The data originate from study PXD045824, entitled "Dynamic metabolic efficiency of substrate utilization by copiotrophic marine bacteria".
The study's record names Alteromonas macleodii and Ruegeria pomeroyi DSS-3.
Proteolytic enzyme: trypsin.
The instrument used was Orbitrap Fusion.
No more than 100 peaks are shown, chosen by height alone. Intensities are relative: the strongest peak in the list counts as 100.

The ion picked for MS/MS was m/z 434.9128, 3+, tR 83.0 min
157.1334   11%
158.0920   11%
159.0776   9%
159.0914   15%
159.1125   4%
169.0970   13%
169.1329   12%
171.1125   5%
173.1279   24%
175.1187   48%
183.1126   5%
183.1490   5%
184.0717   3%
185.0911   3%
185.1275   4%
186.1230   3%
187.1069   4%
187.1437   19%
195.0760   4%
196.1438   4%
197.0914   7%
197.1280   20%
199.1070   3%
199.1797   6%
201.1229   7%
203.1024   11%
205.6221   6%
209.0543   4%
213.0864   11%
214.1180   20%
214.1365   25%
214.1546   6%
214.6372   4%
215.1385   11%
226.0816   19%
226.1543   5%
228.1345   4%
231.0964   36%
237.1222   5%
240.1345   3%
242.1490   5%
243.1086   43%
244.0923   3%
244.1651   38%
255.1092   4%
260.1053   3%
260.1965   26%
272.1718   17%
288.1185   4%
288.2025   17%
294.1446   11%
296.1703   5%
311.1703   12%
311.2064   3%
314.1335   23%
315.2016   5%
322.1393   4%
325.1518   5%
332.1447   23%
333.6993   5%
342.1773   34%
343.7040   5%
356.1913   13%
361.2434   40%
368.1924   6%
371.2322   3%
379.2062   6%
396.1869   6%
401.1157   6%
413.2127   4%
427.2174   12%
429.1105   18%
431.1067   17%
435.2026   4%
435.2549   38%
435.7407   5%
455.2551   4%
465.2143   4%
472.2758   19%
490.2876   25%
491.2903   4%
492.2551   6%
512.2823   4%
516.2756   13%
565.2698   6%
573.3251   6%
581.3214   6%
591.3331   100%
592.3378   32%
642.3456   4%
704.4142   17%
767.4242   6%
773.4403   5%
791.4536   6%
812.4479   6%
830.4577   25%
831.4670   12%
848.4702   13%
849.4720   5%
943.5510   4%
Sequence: VNQIGSLTETLK
Confidence: 99%
Not ruled out: n/a
Elemental formula: C56H99N15O20
Error: -1.9 ppm
Matched intensity: 40%
Cleavages seen: 9 of 11
Protein: Enolase (eno, Q5LQL4)
Protein's organism: Ruegeria pomeroyi
Residues whose order the peaks leave open: V1-N2, L11-K12
Peak annotations:
  591.33 y5
  361.24 y3
  342.18 b3
  592.34 y5 M+1
  260.20 y2
  830.46 y8-18
  490.29 y4
  332.14 int(TET)
  314.13 int(TET-18)
  214.12 b2
  472.28 y4-18
  704.41 y6
  848.47 y8
  356.19 int(NQI)
  831.47 y8-18 M+1
  197.09 b2-17
  791.45 y7
  573.33 y5-18
  773.44 y7-18
  849.47 y8 M+1
  296.17 y5^2+
  325.15 b3-17
  343.70 y6-18^2+
  413.21 int(NQIG)
  455.26 b4
  512.28 b5
  943.55 y9-18
  491.29 y4 M+1
  186.12 a2